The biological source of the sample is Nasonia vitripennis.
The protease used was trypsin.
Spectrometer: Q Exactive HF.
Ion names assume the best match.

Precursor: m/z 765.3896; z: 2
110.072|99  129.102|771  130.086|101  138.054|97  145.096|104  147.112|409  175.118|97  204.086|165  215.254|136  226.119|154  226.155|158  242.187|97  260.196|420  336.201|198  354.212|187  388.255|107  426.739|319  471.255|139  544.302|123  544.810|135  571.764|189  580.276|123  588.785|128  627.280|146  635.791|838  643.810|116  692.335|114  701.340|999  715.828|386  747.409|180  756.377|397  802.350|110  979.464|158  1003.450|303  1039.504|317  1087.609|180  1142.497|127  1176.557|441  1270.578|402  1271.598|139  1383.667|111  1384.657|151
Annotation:
* 147.11 = y1+
* 260.20 = y2+
* 388.26 = y3+
* 1039.50 = y9+
* 1176.56 = y10+
* 588.79 = y10++
* 701.34 = y12++
* 226.16 = b2+
* 354.21 = b3+
* 979.46 = b9+
* 571.76 = b10++
* 1270.58 = b11+
* 635.79 = b11++
* 1383.67 = b12+
* 692.34 = b12++
* 129.10 = y1-H2O+
* 130.09 = y1-NH3+
* 242.19 = y2-H2O+
* 580.28 = y10-NH3++
* 643.81 = y11-H2O++
* 1384.66 = y12-NH3+
* 336.20 = b3-H2O+
* 627.28 = b11-NH3++
* 756.38 = parent-H2O++
* 226.12 = internal-PQ
* 110.07 = imm(H)
Putative peptide: KPQHDQSGTYQIK, probability 99%
Modified residues: none
Precursor error: +0.8 ppm
Intensity explained: 73%
Bond coverage: 8 of 12
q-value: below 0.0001
Stretches of unproven order: D5-T9